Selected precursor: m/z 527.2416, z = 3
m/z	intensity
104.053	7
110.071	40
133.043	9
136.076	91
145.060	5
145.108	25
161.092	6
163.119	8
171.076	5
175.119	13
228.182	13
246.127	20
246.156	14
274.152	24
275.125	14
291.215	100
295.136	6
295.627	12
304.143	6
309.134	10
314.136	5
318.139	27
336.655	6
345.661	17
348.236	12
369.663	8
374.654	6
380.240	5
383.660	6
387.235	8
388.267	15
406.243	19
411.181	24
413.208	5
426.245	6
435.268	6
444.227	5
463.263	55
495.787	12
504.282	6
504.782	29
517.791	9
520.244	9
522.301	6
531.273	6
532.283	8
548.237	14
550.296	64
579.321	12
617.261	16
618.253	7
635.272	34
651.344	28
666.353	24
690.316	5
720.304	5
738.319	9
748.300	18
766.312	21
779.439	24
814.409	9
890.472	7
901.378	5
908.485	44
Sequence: C[+57.0215]LHHSMYTSGDK[+144.1021] - 99%
Modified residues: carbamidomethylation on C1 and an iTRAQ 4-plex tag on K12 | Theoretical neutral mass: 1578.7041 Da | Backbone bonds with an ion: 9 of 11 | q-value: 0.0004 | Protein: A-kinase anchor protein 4 (Akap4, Q60662) | Residues: 246-257 | Neutral mass: 1578.703 Da | Order taken from the database: C1-H3
Peaks accounted for: y1 at 291.215 | y2 at 406.243 | y3 at 463.263 | y4 at 550.296 | y5 at 651.344 | y6 at 814.409 | b3 at 411.181 | b4 at 548.237 | b5 at 635.272 | b5 2+ at 318.139 | b6 at 766.312 | b6 2+ at 383.660 | y4-H2O at 532.283 | b5-H2O at 617.261 | b5-H2O 2+ at 309.134 | b6-H2O at 748.300 | b6-H2O 2+ at 374.654 | a1 at 133.043 | a2 at 246.127 | a4 at 520.244 | a6 at 738.319 | int(SG) at 145.060 | int(HH) at 275.125 | M immonium at 104.053 | H immonium at 110.071 | Y immonium at 136.076 | intact tag at 145.108

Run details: Sampled organism(s): Mus musculus. Experimental condition: material: sperm; itraq mix: Cmtm4 knockout and wild type. Proteins were subjected to digestion with trypsin. Instrument | Q Exactive.